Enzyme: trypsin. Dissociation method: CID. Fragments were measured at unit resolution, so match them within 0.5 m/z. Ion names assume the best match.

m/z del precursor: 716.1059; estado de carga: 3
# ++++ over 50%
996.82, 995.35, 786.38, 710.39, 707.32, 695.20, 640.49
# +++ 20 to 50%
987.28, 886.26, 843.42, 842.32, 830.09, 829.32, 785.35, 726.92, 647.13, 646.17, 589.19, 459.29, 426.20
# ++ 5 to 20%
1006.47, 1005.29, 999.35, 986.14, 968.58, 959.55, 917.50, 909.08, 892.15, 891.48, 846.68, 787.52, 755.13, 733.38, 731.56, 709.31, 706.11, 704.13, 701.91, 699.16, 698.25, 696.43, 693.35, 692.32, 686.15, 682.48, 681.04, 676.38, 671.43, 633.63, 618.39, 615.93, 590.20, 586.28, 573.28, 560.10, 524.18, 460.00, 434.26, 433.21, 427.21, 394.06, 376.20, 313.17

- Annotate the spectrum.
  y1 +K(+229.16) = 376.20, y2 +K(+229.16) = 733.38, y3 +I = 846.68, y4 +A = 917.50, y5²⁺ +E = 524.18, b3 +(+229.16)-TNQ = 573.28, b11²⁺ = 707.32, b12²⁺ +K(+229.16) = 886.26, y8-H2O²⁺ = 671.43, precursor-H2O³⁺ = 710.39

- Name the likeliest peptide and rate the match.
  (+229.16)-TNQLTEALEAIK(+229.16)K(+229.16)
Probability: 99%
Other contenders: -

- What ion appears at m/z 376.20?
  m/z 376.20 is identified as y1, representing the last residue (K), charge 1+.

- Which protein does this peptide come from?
  Golgb1 protein (Golgb1, B2RWW2), residues 2426 to 2438.